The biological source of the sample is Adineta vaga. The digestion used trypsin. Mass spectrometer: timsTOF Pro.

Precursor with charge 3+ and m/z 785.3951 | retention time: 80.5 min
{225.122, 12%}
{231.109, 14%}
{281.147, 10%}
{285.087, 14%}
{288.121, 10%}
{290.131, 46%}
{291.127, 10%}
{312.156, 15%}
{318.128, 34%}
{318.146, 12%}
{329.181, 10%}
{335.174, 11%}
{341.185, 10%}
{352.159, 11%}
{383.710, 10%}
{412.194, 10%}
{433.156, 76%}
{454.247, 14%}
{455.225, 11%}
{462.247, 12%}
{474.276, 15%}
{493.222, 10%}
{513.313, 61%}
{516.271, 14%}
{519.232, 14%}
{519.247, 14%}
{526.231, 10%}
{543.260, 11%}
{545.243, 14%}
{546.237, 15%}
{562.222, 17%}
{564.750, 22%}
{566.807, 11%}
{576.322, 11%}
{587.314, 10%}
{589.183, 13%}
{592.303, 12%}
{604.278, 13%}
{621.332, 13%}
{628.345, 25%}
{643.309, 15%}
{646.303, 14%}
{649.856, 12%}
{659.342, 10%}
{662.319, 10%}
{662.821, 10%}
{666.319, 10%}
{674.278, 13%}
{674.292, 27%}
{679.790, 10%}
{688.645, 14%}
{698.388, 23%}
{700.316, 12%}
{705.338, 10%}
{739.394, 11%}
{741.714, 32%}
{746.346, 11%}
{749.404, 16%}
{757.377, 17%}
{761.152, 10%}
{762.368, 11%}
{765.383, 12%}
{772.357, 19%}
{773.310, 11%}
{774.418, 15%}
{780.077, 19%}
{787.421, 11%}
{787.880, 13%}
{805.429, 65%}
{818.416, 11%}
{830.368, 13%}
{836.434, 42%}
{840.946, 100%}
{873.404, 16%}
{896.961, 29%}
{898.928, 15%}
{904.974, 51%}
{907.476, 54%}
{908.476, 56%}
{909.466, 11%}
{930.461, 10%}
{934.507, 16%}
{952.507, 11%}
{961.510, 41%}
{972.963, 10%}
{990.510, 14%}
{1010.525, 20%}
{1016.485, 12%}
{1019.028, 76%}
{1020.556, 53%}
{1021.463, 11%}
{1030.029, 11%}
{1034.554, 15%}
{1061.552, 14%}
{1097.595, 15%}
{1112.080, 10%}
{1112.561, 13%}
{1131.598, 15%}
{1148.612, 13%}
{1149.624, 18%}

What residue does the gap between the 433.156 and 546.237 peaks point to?
Subtraction gives 113.081, which matches the residue mass of leucine or isoleucine (L/I) (113.084).

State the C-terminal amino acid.
Arginine (R).

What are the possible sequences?
MWDLQANTFVQIAAHDQPIR, high

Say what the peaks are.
{"290.131": "a(2)", "318.128": "b(2)", "433.156": "b(3)", "454.247": "y(8) 2+", "513.313": "y(4)", "543.260": "internal-WDLQ", "546.237": "b(4)", "628.345": "y(5)", "646.303": "a(5)", "674.292": "b(5)", "739.394": "y(13)-H2O 2+", "741.714": "y(19) 3+", "805.429": "y(14) 2+", "818.416": "y(7)-H2O", "836.434": "y(7)", "840.946": "y(15) 2+", "904.974": "y(16) 2+", "907.476": "y(8)", "908.476": "y(8) M+1", "952.507": "y(17)-H2O 2+", "961.510": "y(17) 2+", "1010.525": "y(18)-NH3 2+", "1019.028": "y(18) 2+", "1020.556": "y(9)", "1112.080": "y(19) 2+", "1131.598": "y(10)-NH3", "1148.612": "y(10)", "1149.624": "y(10) M+1"}